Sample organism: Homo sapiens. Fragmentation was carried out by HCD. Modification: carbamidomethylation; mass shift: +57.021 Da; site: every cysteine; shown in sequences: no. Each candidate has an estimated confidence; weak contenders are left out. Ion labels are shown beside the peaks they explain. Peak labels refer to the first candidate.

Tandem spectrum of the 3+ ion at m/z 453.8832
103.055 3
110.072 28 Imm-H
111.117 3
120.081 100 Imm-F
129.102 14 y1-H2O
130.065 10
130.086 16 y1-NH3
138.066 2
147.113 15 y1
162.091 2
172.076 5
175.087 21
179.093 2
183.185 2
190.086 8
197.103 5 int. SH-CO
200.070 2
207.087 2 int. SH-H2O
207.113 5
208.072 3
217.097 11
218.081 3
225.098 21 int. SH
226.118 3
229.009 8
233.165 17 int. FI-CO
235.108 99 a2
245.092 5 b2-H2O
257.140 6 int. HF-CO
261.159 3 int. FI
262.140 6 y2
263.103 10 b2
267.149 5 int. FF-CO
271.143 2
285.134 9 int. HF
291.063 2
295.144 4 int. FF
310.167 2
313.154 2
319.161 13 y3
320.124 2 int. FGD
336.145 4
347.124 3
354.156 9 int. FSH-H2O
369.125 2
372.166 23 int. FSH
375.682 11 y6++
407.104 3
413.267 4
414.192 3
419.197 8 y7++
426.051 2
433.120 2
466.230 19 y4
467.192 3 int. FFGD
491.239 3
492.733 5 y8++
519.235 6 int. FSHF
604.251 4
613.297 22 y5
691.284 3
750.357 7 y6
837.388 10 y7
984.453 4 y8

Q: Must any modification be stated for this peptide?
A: Negative.

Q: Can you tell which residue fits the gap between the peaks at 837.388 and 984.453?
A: A residue mass of 147.068, that of phenylalanine (F), matches the observed gap of 147.065.

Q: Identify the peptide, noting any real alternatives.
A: DFIFSHFFGDK
Reliability: 0.99

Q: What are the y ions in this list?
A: y1, y2, y3, y4, y5, y6, y7 and y8.